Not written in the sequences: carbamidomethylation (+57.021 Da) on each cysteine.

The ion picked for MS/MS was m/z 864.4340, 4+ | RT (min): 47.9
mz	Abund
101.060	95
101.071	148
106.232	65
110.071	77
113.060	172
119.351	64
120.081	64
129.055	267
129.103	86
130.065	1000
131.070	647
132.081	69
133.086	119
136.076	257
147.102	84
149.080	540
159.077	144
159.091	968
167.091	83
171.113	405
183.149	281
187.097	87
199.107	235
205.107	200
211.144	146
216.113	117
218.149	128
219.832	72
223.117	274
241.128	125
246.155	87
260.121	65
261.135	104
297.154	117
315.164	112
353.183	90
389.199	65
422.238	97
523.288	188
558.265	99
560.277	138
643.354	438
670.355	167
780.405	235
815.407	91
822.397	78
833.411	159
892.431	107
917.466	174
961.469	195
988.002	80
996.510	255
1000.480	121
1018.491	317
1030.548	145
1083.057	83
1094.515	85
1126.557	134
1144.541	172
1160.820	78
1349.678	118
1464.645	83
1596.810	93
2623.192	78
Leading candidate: TPPAGVFYQGWSATPIANGSLGHDIHHPRGDAK
Est. probability: 90%
Error: +3.0 ppm | Bonds covered: 14 of 32 | Residues the ladder does not order: T1-P2, P3-V6, W11-T14, P15-N18, G19-D24, P28-G30, A32-K33
Peak labels:
218.149: y2
167.091: y3++
643.354: y6
780.405: y7
917.466: y8
1030.548: y9
1596.810: y15
996.510: y19++
199.107: b2
523.288: b6
670.355: b7
833.411: b8
961.469: b9
1018.491: b10
892.431: b26+++
129.103: y1-H2O
315.164: y3-H2O
988.002: y19-NH3++
815.407: b8-H2O
1000.480: b10-H2O
171.113: a2
159.077: internal SA
183.149: internal PI-CO
211.144: internal PI
260.121: internal SAT
422.238: internal PPAGV
101.071: imm(Q)
110.071: imm(H)
120.081: imm(F)
136.076: imm(Y)
159.091: imm(W)

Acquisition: The protein sample was treated with trypsin for digestion. MS2 spectra: HCD, acquired on Q Exactive.